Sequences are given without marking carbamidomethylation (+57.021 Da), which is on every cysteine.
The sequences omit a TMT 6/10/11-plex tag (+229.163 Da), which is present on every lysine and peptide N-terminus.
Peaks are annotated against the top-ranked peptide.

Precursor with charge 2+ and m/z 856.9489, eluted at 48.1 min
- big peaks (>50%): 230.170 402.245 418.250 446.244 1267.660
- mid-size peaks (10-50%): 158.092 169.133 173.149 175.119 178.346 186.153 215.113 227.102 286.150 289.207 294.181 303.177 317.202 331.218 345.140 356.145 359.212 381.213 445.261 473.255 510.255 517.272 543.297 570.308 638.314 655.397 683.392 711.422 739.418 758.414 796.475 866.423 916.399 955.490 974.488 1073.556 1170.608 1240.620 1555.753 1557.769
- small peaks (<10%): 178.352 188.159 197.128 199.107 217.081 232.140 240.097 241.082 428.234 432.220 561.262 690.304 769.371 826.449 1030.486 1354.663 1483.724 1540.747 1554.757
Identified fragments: y1 +R = 175.119, y2 +G = 232.140, y3 +A = 303.177, y4 +V = 402.245, y5 +D = 517.272, y7 +QL = 758.414, y9 +SE = 974.488, y10 +V = 1073.556, y11 +P = 1170.608, y12 +P = 1267.660, b1 +S = 317.202, b2 +E = 446.244, b3 +P = 543.297, b5 +PV = 739.418, b6 +S = 826.449, b7 +E = 955.490, y1-17 = 158.092, y2-17 = 215.113, y3-17 = 286.150, b2-18 = 428.234, a1 = 289.207, a2 = 418.250, a5 = 711.422, int. PV-28 = 169.133, int. PV = 197.128, int. EP-28 = 199.107, int. SE = 217.081, int. EP = 227.102, int. PPV = 294.181, int. SEQ = 345.140, int. PPVS = 381.213, int. PPVSE = 510.255, int. PPVSEQ = 638.314, tag ion = 230.170
Match: SEPPVSEQLDVAGR [confident]
Modified residues: only the fixed ones; Chemical formula: C70[13C]4H122N19[15N]O26; Theoretical neutral mass: 1711.8944 Da; Precursor mass error: -6.5 ppm; Bond coverage: 12 of 13; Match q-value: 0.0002; Source protein: Phosphofurin acidic cluster sorting protein 1 (PACS1, Q6VY07); Taxon: Homo sapiens; Residues whose order the peaks leave open: Q8-L9
Looks chimeric with: ENPLLPEEEEQR, 2+, precursor 856.43. Ions: y3 = 432.220, b2 = 473.255, y4 = 561.262, b3 = 570.308, b4 = 683.392, y5 = 690.304, b5 = 796.475, y7 = 916.399

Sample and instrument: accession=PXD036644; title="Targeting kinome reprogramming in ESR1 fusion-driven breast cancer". The study covers Homo sapiens and Mus musculus. Recorded for this sample: material: patient-derived xenograft tumor; clinical group: ER-positive breast cancer; fraction: 05. The proteins had been digested by trypsin. Fragmentation was carried out by HCD, with LTQ Orbitrap as the instrument.